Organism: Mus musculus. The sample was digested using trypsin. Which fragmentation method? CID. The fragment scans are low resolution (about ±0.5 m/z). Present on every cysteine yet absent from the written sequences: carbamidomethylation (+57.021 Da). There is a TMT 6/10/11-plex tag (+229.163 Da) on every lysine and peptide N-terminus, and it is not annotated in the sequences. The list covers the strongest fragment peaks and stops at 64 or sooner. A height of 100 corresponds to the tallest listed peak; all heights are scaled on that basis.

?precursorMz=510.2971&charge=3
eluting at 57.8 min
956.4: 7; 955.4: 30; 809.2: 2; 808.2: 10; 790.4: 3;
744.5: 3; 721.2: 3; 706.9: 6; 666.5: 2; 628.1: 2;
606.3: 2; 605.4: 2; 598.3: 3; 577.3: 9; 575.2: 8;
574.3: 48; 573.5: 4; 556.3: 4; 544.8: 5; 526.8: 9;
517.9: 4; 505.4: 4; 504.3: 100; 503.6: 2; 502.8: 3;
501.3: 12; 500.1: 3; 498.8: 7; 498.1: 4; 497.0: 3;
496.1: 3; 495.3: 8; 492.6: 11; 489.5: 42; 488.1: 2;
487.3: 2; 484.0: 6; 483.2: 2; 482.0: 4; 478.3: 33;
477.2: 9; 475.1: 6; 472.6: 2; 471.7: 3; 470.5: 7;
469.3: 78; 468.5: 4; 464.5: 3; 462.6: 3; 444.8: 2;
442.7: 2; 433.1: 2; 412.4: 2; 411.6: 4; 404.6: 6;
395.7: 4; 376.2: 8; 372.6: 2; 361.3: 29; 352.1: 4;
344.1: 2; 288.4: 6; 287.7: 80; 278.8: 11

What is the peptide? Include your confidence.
{"YINTSFPTK": "very high"}

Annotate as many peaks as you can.
precursor-H2O^3+ 504.3 | y3^2+ 287.7 | b6-H2O^2+ 469.3 | y3 574.3 | b6^2+ or a2 478.3 | b6 955.4 | y4^2+ or b4^2+ 361.3 | b5 or y5 808.2 | b7^2+ 526.8 | y2 477.2 | b8^2+ 577.3 | y1 376.2 | y3 13C 575.2 | b6 13C 956.4 | y3-H2O 556.3